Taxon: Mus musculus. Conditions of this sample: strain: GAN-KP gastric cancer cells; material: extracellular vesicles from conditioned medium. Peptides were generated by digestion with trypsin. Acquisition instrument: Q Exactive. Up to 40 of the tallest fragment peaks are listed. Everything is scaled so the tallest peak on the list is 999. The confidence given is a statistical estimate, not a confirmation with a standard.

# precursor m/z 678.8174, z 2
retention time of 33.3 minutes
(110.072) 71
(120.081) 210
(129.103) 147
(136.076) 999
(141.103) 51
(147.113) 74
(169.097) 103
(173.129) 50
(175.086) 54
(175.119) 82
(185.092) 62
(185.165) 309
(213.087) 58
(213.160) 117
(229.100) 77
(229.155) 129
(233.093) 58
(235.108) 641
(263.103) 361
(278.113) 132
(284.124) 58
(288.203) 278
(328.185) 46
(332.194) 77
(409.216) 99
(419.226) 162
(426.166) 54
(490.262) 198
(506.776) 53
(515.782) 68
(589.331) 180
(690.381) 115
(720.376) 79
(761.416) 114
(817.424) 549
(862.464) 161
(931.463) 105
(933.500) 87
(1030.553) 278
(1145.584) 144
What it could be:
1) DFYNPMVASGQK | 99%
Theoretical neutral mass: 1355.6180 Da; Matched intensity: 62%; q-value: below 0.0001; Source protein: Claudin-4 (Cldn4, O35054); Protein positions: 146-157; Organism: Mus musculus; Observed mass: 1355.620 Da; Stretches of unproven order: D1-F2, G10-Q11
Assignments:
(110.072) 71 (unknown)
(120.081) 210 (imm(F))
(129.103) 147 (y1-H2O+)
(136.076) 999 (imm(Y))
(141.103) 51 (unknown)
(147.113) 74 (y1+)
(169.097) 103 (unknown)
(173.129) 50 (unknown)
(175.086) 54 (unknown)
(175.119) 82 (unknown)
(185.092) 62 (unknown)
(185.165) 309 (unknown)
(213.087) 58 (unknown)
(213.160) 117 (unknown)
(229.100) 77 (int PM)
(229.155) 129 (unknown)
(233.093) 58 (unknown)
(235.108) 641 (a2+)
(263.103) 361 (b2+)
(278.113) 132 (int YN)
(284.124) 58 (unknown)
(288.203) 278 (unknown)
(328.185) 46 (unknown)
(332.194) 77 (y3+)
(409.216) 99 (y8++)
(419.226) 162 (y4+)
(426.166) 54 (b3+)
(490.262) 198 (y5+)
(506.776) 53 (unknown)
(515.782) 68 (unknown)
(589.331) 180 (y6+)
(690.381) 115 (unknown)
(720.376) 79 (y7+)
(761.416) 114 (unknown)
(817.424) 549 (y8+)
(862.464) 161 (unknown)
(931.463) 105 (y9+)
(933.500) 87 (unknown)
(1030.553) 278 (unknown)
(1145.584) 144 (unknown)